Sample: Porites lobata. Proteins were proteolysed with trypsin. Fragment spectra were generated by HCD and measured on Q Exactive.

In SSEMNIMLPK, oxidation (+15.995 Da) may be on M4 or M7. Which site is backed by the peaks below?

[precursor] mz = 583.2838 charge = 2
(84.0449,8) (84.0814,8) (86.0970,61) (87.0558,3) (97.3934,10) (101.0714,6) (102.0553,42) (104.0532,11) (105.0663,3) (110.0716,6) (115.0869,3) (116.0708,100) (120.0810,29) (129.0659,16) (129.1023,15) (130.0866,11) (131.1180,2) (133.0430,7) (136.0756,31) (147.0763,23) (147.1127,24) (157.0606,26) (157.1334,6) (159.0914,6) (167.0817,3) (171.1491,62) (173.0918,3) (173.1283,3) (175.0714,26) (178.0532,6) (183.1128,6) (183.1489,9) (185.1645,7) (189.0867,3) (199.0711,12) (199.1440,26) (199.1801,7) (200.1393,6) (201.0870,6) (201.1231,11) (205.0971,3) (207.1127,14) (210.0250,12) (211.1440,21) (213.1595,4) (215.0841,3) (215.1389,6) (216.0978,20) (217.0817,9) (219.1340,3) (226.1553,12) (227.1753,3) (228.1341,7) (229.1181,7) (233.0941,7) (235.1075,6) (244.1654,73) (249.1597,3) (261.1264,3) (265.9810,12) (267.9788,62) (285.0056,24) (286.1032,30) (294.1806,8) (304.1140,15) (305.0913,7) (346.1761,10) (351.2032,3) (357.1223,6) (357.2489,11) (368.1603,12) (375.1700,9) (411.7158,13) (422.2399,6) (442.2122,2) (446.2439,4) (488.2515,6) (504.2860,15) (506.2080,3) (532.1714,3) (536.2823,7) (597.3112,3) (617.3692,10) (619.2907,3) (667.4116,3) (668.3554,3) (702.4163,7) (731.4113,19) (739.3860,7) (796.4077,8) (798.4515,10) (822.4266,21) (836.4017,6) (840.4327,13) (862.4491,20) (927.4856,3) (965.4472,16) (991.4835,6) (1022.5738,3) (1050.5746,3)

The assignment to M7 agrees with y4 at 504.2860, y5 at 617.3692 and y6 at 731.4113, while the assignment to M4 does not. The site turns out to be M7: SSEMNIM[Oxidation]LPK.

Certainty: very high
Peaks accounted for:
147.1127,y1
244.1654,y2
357.2489,y3
504.2860,y4
617.3692,y5
731.4113,y6
862.4491,y7
175.0714,b2
304.1140,b3
129.1023,y1-H2O
130.0866,y1-NH3
226.1553,y2-H2O
667.4116,y6-CH4SO
798.4515,y7-CH4SO
157.0606,b2-H2O
286.1032,b3-H2O
532.1714,b5-NH3
147.0763,a2
375.1700,NIM[Oxidation] internal
488.2515,NIM[Oxidation]L internal
506.2080,MNIM[Oxidation] internal
84.0449,Imm-E-H2O
84.0814,Imm-K-NH3
86.0970,Imm-L/I
87.0558,Imm-N
102.0553,Imm-E
104.0532,Imm-M